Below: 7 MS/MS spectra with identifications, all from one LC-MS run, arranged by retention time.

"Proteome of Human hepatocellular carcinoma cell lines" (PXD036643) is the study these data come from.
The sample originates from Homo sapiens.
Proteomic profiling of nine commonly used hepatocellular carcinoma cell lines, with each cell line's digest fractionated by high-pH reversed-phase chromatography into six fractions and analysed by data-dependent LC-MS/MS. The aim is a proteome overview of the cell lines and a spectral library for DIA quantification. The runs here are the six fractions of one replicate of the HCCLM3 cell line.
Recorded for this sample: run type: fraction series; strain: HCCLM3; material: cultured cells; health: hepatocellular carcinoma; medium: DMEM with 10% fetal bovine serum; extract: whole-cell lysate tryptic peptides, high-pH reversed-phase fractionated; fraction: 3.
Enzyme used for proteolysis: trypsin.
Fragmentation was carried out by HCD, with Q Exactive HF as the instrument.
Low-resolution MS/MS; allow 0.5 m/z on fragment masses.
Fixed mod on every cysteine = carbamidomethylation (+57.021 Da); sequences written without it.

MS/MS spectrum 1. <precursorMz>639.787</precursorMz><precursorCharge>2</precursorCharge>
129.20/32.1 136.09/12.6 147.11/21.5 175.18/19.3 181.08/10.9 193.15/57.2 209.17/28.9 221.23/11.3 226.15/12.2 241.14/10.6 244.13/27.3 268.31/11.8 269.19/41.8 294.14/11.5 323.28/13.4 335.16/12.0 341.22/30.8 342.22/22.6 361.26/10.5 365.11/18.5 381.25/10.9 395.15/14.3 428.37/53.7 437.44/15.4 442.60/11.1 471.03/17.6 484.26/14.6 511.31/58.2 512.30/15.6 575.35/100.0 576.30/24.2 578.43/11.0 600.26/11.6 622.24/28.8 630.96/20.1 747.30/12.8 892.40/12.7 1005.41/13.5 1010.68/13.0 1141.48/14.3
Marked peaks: 129.20: y1-18, 136.09: imm Y, 147.11: y1, 241.14: a2, 269.19: b2, 294.14: y2, 365.11: b3-18, 395.15: y3, 630.96: p-18^2, 747.30: b7, 1010.68: y9, 1141.48: y10
Candidate: HMNGYGSHTFK
Assignment confidence: good, 90%

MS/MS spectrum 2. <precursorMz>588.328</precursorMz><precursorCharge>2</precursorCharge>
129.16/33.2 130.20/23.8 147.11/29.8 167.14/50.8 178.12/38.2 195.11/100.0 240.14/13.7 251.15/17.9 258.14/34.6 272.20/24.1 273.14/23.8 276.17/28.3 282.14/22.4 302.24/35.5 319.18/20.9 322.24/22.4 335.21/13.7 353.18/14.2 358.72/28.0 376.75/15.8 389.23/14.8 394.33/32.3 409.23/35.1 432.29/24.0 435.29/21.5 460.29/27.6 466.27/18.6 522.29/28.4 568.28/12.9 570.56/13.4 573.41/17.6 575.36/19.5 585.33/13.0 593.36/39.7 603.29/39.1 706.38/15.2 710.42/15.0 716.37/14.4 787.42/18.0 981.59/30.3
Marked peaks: 129.16: y1-18, 147.11: y1, 167.14: a2, 195.11: b2, 258.14: y2-18, 276.17: y2, 282.14: b3, 302.24: b6^2, 335.21: b4-18, 353.18: b4, 358.72: b7^2, 389.23: y3, 394.33: b8^2, 460.29: y4, 466.27: b5, 573.41: y5, 575.36: a6, 585.33: b6-18, 603.29: b6, 710.42: y6, 716.37: b7, 787.42: b8, 981.59: y9
Candidate: GHSALHIAIEK
Assignment confidence: firm, 99%

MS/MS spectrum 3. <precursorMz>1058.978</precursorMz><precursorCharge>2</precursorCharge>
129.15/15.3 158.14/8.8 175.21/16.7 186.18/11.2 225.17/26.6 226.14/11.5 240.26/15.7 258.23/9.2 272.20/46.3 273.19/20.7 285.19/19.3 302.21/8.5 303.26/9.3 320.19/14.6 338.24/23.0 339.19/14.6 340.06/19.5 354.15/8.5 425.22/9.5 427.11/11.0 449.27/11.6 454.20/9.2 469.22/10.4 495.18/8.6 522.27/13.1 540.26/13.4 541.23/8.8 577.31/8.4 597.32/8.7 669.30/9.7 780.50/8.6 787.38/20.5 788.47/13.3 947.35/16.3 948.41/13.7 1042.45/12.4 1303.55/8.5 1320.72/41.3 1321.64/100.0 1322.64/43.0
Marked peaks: 158.14: y1-17, 175.21: y1, 285.19: y2-18, 303.26: y2, 320.19: b3-18, 338.24: b3, 425.22: b4, 522.27: b5-18, 540.26: b5, 577.31: y4, 669.30: b6, 780.50: b7-17 or y12-18^2, 787.38: y6, 788.47: y6+i, 947.35: y7, 1303.55: y10-17, 1320.72: y10
Candidate: LSHSDEKPFECPICNQR
Assignment confidence: firm, 99%

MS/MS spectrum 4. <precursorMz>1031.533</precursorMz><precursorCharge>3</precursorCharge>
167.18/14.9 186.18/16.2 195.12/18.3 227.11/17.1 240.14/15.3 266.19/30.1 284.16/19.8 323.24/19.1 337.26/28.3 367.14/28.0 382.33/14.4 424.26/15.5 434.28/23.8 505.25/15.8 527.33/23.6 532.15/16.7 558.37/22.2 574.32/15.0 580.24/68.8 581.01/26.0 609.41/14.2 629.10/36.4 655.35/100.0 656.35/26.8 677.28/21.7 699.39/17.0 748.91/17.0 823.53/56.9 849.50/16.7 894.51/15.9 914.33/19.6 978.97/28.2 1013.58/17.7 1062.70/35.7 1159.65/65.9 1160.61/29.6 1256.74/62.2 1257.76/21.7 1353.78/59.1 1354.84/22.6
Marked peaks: 167.18: y3^2, 434.28: b9^2, 558.37: y5, 580.24: b6-18 or y12^2, 629.10: y13^2, 655.35: y6, 656.35: y6+i, 823.53: y8, 849.50: b9-18, 894.51: y9, 1062.70: y11, 1159.65: y12, 1160.61: y12+i, 1256.74: y13, 1257.76: y13+i, 1353.78: y14, 1354.84: y14+i
Candidate: EEGKGPVAVTGASTPEGTAPPPPAAPAPPKGEK
Assignment confidence: good, 90%

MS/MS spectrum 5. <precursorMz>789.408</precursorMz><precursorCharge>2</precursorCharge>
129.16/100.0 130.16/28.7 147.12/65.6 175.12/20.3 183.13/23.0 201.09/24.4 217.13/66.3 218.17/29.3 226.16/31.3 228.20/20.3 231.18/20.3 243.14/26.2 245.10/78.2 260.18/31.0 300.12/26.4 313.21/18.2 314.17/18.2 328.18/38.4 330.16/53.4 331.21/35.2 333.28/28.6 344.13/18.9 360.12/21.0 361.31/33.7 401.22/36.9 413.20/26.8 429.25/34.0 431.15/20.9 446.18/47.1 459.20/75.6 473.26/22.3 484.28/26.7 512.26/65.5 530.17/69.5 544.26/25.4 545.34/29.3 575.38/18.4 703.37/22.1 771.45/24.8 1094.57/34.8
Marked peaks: 129.16: y1-18, 147.12: y1, 228.20: b2 or y2-18, 328.18: a3, 333.28: y3, 484.28: b4, 575.38: y5, 703.37: y7, 1094.57: y10
Candidate: LNKQDEFGALESVK
Assignment confidence: good, 90%

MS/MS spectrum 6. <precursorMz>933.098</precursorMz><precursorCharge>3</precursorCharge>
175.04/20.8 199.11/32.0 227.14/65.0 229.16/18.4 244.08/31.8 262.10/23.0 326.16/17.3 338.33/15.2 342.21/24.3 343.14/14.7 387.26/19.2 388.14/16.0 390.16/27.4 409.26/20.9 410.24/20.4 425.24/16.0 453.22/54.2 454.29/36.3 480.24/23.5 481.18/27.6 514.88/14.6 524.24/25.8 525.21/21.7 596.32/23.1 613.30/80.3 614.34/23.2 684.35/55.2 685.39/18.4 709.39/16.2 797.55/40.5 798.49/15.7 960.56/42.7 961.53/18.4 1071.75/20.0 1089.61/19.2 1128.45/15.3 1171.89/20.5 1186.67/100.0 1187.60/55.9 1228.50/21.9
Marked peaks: 175.04: y1, 387.26: y3, 596.32: y5-17, 613.30: y5, 614.34: y5+i, 684.35: y6, 685.39: y6+i, 797.55: y7, 798.49: y7+i, 960.56: y8, 961.53: y8+i, 1089.61: y9, 1128.45: b11-18, 1186.67: y10, 1187.60: y10+i
Candidate: EGVEPEDTTSTFCGTPEYLAPEVLR
Assignment confidence: good, 90%

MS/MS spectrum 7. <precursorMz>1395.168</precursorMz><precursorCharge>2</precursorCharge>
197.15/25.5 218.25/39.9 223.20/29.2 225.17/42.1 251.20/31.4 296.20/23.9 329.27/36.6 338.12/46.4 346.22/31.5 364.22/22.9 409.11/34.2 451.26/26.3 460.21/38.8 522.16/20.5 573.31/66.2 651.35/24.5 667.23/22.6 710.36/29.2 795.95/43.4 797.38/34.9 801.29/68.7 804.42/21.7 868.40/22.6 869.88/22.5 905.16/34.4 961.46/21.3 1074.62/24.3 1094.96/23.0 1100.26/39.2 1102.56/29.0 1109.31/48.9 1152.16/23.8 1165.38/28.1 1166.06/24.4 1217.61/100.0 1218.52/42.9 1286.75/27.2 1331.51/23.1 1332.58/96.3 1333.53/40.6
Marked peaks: 218.25: y2, 460.21: y4, 573.31: y5, 667.23: b12^2, 710.36: y6, 795.95: b14^2, 797.38: y7, 801.29: b7, 868.40: y8, 961.46: a9 or b17^2, 1074.62: a10, 1102.56: b10, 1217.61: b11, 1218.52: b11+i, 1332.58: b12, 1333.53: b12+i
Candidate: LSDVDRDGMLDDEEFALASHLIEAK
Assignment confidence: firm, 99%